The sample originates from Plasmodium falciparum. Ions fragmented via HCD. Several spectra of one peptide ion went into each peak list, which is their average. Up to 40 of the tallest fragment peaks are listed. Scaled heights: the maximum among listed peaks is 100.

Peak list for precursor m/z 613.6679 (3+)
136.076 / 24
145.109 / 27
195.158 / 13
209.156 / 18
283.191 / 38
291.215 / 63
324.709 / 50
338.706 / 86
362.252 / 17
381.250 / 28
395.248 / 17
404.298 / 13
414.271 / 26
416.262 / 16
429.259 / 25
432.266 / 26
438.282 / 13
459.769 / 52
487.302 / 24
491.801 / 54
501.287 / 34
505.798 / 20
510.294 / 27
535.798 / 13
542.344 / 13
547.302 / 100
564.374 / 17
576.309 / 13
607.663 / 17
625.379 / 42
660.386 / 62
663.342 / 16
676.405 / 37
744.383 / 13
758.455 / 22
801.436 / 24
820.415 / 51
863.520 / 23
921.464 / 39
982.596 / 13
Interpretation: (itraq4)-K(itraq4)MQLETC(cam)IMQLR
ID confidence: almost certain
Other possibilities: none
Intensity explained: 48%; Cleavages seen: 8 of 11; Residues whose order the peaks leave open: M2-Q3, Q10-R12
Identified fragments:
136.076 / 24 = unassigned
145.109 / 27 = cleaved tag
195.158 / 13 = unassigned
209.156 / 18 = b1++
283.191 / 38 = unassigned
291.215 / 63 = unassigned
324.709 / 50 = unassigned
338.706 / 86 = b3++
362.252 / 17 = unassigned
381.250 / 28 = unassigned
395.248 / 17 = b4++
404.298 / 13 = unassigned
414.271 / 26 = unassigned
416.262 / 16 = y3
429.259 / 25 = unassigned
432.266 / 26 = unassigned
438.282 / 13 = unassigned
459.769 / 52 = b5++
487.302 / 24 = unassigned
491.801 / 54 = unassigned
501.287 / 34 = b6-H2O++
505.798 / 20 = unassigned
510.294 / 27 = b6++
535.798 / 13 = unassigned
542.344 / 13 = unassigned
547.302 / 100 = y4
564.374 / 17 = unassigned
576.309 / 13 = unassigned
607.663 / 17 = prec-H2O+++
625.379 / 42 = unassigned
660.386 / 62 = y5
663.342 / 16 = unassigned
676.405 / 37 = b3
744.383 / 13 = unassigned
758.455 / 22 = unassigned
801.436 / 24 = unassigned
820.415 / 51 = y6
863.520 / 23 = unassigned
921.464 / 39 = y7
982.596 / 13 = unassigned